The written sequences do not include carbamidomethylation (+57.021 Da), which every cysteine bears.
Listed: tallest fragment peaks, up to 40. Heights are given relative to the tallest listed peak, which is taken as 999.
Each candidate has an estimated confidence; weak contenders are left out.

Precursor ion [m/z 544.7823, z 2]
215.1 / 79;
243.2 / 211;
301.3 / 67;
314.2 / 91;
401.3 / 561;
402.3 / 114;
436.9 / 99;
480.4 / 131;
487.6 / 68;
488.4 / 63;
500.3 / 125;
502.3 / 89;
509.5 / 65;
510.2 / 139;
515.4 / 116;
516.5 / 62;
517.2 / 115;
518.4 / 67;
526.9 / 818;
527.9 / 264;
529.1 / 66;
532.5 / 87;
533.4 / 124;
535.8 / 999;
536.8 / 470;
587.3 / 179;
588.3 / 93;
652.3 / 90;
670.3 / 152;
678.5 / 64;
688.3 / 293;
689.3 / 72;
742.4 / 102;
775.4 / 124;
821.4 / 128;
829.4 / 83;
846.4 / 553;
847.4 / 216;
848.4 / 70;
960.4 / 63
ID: IEASTSVPER (confidence 99%)
PTMs: none
Calculated mass: 1087.5510 Da
Precursor mass error: -0.8 ppm
Share of listed intensity explained: 51%
Cleavages seen: 4 of 9
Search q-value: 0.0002
Order taken from the database: I1-E2, S4-T5, V7-R10
Interpreted peaks:
215.1 / 79 a2;
243.2 / 211 b2;
301.3 / 67 ?;
314.2 / 91 b3;
401.3 / 561 y3 or b4;
402.3 / 114 ?;
436.9 / 99 ?;
480.4 / 131 ?;
487.6 / 68 ?;
488.4 / 63 ?;
500.3 / 125 y4;
502.3 / 89 b5;
509.5 / 65 ?;
510.2 / 139 ?;
515.4 / 116 ?;
516.5 / 62 ?;
517.2 / 115 ?;
518.4 / 67 ?;
526.9 / 818 ?;
527.9 / 264 ?;
529.1 / 66 ?;
532.5 / 87 ?;
533.4 / 124 ?;
535.8 / 999 parent-H2O^2;
536.8 / 470 ?;
587.3 / 179 y5;
588.3 / 93 ?;
652.3 / 90 ?;
670.3 / 152 b7-H2O;
678.5 / 64 ?;
688.3 / 293 y6 or b7;
689.3 / 72 ?;
742.4 / 102 ?;
775.4 / 124 y7;
821.4 / 128 ?;
829.4 / 83 y8-NH3;
846.4 / 553 y8;
847.4 / 216 y8+i;
848.4 / 70 ?;
960.4 / 63 ?

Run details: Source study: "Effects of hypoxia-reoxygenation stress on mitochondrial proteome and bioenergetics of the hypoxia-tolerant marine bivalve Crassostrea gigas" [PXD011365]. Sample origin: Magallana gigas. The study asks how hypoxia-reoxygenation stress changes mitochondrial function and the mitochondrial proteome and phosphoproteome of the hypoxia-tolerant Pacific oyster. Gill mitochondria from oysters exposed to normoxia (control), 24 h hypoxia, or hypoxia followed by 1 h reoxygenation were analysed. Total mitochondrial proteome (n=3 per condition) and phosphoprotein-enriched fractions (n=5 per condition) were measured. Conditions of this sample: material: gill mitochondria; extract: phosphoprotein-enriched mitochondrial proteins. Digestion enzyme: trypsin. Fragment m/z values are accurate only to about 0.5.